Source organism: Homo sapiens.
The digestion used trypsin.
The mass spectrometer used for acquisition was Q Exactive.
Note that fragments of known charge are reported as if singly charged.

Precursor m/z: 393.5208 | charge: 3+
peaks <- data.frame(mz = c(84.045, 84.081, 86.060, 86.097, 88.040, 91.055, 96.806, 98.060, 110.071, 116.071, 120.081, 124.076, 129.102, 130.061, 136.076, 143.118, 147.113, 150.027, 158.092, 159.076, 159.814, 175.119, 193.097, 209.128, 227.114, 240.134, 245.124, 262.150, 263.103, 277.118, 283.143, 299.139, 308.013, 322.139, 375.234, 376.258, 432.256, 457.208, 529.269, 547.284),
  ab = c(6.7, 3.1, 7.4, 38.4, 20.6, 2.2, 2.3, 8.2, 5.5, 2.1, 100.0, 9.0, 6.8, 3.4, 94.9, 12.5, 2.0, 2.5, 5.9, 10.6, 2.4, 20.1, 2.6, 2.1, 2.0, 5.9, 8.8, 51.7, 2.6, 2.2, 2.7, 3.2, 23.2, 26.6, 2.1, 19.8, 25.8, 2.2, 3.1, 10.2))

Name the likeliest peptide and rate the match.
TGYYFDGISR (99%)

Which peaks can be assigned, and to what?
86.10	imm. L/I
88.04	imm. D
120.08	imm. F
136.08	imm. Y
158.09	y1-NH3
159.08	b2
175.12	y1
245.12	y2-NH3
262.15	y2
263.10	int FD
322.14	b3
375.23	y3
432.26	y4
529.27	y5-H2O
547.28	y5

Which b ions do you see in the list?
b2 and b3.

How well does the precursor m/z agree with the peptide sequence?
The calculated m/z equals 393.5207; accordingly, the error equals +0.2 ppm.